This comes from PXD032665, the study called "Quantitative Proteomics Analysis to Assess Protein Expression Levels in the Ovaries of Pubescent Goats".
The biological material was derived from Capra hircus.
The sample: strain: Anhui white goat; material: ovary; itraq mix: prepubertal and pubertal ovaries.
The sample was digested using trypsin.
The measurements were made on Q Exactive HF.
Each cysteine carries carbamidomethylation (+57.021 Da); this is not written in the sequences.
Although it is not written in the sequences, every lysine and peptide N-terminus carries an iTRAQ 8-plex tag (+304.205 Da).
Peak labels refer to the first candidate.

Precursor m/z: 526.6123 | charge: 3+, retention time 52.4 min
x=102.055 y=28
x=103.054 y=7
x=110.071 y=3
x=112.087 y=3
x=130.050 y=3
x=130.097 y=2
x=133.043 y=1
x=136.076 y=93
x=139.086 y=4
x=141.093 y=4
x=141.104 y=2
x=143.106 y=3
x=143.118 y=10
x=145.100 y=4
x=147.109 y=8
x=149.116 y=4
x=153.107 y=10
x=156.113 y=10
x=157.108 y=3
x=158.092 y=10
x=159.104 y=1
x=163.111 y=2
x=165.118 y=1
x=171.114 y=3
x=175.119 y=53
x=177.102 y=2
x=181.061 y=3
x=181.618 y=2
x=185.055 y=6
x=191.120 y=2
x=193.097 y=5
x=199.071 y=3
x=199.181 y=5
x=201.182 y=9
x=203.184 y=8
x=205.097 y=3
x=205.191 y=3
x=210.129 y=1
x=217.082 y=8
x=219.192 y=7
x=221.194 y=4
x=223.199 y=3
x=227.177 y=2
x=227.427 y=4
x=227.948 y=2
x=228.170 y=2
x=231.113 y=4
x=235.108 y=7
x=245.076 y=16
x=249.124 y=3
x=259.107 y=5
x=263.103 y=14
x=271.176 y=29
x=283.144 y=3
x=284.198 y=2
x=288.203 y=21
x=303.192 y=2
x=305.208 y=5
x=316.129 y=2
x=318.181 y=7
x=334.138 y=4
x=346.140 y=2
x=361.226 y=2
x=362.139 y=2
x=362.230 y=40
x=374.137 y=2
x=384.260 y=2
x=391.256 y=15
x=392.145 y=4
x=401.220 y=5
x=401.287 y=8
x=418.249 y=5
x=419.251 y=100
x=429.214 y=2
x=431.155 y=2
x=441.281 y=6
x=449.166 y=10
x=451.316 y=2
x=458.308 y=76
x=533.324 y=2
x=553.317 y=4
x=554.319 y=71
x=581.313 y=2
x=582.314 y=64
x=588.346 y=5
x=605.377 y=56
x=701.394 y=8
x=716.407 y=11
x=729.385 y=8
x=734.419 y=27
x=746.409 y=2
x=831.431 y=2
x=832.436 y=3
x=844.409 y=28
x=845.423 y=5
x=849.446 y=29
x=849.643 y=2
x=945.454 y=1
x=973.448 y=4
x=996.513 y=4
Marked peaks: 102.055 [imm E] | 112.087 [imm R-NH3] | 136.076 [imm Y] | 143.118 [internal GI-CO] | 157.108 [y1-H2O] | 158.092 [y1-NH3] | 171.114 [internal GI] | 175.119 [y1] | 177.102 [internal FG-CO] | 199.181 [internal II-CO] | 205.097 [internal FG] | 217.082 [internal DE-CO] | 227.177 [internal II] | 235.108 [internal FD-CO] | 245.076 [internal DE] | 263.103 [internal FD] | 271.176 [y2-NH3] | 284.198 [internal GII] | 288.203 [y2] | 303.192 [y5(2+)] | 316.129 [internal EFG-H2O] | 318.181 [internal FGI] | 334.138 [internal EFG] | 362.230 [b1] | 374.137 [internal FDE-H2O] | 384.260 [y3-NH3] | 391.256 [a2] | 392.145 [internal FDE] | 401.287 [y3] | 419.251 [b2] | 441.281 [y4-NH3] | 449.166 [internal DEFG] | 458.308 [y4] | 554.319 [a3] | 582.314 [b3] | 588.346 [y5-NH3] | 605.377 [y5] | 701.394 [a4] | 716.407 [y6-H2O] | 729.385 [b4] | 734.419 [y6] | 831.431 [y7-H2O] | 844.409 [b5] | 849.446 [y7] | 945.454 [a6] | 973.448 [b6] | 996.513 [y8]
First choice: GGYFDEFGIIR 99%
Modified residues: only the fixed ones
Error: -2.6 ppm
From protein: Glucose-6-phosphate 1-dehydrogenase (G6PD, A0A452ENU2)
Location: 247-257
Organism: Capra hircus
Neutral mass: 1576.815 Da
Order not shown by the fragments: none